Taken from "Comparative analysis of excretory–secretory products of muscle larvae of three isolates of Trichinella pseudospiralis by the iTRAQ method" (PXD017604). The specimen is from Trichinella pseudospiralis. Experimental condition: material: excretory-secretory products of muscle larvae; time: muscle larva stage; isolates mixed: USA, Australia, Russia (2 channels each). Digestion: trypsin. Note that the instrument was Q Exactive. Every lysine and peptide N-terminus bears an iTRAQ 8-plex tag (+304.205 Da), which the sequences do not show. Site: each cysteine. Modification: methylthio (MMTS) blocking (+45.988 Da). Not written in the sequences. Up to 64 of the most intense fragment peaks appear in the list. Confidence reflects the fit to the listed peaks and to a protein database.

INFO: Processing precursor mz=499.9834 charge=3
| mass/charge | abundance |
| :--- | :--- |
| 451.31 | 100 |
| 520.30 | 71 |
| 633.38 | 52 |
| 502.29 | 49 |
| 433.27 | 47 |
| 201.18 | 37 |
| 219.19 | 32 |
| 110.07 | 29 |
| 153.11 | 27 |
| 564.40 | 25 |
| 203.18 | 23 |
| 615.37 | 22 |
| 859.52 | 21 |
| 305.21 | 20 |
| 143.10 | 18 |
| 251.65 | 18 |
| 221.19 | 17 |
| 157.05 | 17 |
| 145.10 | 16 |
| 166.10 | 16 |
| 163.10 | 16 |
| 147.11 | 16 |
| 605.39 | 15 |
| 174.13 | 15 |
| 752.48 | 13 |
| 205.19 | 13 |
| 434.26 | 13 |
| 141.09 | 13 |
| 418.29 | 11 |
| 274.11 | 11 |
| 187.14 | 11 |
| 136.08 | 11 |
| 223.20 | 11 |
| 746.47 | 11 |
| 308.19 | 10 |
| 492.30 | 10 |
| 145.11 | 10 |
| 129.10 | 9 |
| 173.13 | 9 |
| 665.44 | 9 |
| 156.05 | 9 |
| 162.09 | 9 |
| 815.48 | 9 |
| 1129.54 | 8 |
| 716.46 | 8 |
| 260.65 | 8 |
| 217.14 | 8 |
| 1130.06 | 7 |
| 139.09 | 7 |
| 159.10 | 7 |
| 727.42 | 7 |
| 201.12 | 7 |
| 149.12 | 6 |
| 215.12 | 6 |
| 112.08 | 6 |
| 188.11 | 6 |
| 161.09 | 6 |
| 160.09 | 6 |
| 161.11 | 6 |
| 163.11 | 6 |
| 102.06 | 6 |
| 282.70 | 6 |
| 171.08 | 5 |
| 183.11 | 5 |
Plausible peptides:
1. QSLISTLK	99%
Elemental formula: C53[13C]14H120N16[15N]2O19; Calculated mass: 1496.9388 Da; Mass error: -6.9 ppm; Matched intensity: 45%; Bonds covered: 7 of 7; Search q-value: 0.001
Fragment matches:
y1: 451.31
b2: 520.30
b3: 633.38
b2-H2O: 502.29
b1: 433.27
y2: 564.40
b3-H2O: 615.37
whole tag: 305.21
a3: 605.39
y4: 752.48
b4: 746.47
a2: 492.30
int(SL-CO): 173.13
y3: 665.44
b5-H2O: 815.48
int(SL): 201.12
y2(2+): 282.70
int(SL-H2O): 183.11